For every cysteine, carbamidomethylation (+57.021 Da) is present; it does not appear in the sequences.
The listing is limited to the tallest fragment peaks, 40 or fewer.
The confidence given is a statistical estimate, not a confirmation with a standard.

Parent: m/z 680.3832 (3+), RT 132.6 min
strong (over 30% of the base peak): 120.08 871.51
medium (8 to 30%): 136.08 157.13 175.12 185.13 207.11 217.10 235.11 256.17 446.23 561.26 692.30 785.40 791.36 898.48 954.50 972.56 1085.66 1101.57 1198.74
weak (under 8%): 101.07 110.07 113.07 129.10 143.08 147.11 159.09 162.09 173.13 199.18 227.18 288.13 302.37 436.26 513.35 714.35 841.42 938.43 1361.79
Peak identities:
m/z 120.08: immonium F
m/z 871.51: y7
m/z 207.11: a2
m/z 972.56: y8
m/z 136.08: immonium Y
m/z 217.10: b2-H2O
m/z 185.13: int AL
m/z 235.11: b2
m/z 954.50: b9
m/z 157.13: int AL-CO
m/z 1198.74: y10
m/z 129.10: y1-H2O
m/z 288.13: b3-H2O
m/z 436.26: y7++
m/z 841.42: b8
m/z 1361.79: y11
m/z 513.35: y4
m/z 147.11: y1
m/z 199.18: int IL-CO
m/z 227.18: int IL
Matches: {"FSATSALYILTPFNPLRK": "low", "FSATSALYILTPFNPIRK": "low"}
The I/L forms fit the peaks equally well.
Precursor neutral mass: 2038.128 Da

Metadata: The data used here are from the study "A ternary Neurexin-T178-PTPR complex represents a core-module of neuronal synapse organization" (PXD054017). Organisms in this study: Mus musculus and Rattus norvegicus. Conditions of this sample: material: brain membrane fraction; treatment: none (input membranes); method: Q Exactive HF-X, HCD top25. The protease used was trypsin. The method of fragmentation was HCD.